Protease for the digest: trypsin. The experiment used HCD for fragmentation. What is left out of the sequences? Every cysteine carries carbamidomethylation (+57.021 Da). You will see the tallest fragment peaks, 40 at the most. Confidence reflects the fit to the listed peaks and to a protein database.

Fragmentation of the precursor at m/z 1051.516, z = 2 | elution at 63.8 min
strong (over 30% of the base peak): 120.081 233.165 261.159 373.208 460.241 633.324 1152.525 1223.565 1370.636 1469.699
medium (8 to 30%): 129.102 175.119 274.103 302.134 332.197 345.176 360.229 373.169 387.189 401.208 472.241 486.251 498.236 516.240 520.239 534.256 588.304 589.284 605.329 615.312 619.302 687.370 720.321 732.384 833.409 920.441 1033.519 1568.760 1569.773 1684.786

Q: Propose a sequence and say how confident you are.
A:
1) FLASDVVFATMSLMESPEK (0.99)

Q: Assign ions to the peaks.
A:
imm F: 120.08
y1-H2O+: 129.10
a2+: 233.17
b2+: 261.16
internal-ASD: 274.10
internal-SDV: 302.13
b3+: 332.20
internal-ASDV: 373.17
y3+: 373.21
internal-LASD: 387.19
y4+: 460.24
b5-H2O+: 516.24
b5+: 534.26
y5+: 589.28
a6+: 605.33
b6-H2O+: 615.31
b6+: 633.32
y6+: 720.32
y7+: 833.41
y8+: 920.44
y10+: 1152.53
y11+: 1223.57
y12+: 1370.64
y13+: 1469.70
y14+: 1568.76
y14+ 13C: 1569.77

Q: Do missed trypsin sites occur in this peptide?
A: It has none.

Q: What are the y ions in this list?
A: y3, y4, y5, y6, y7, y8, y10, y11, y12, y13 and y14.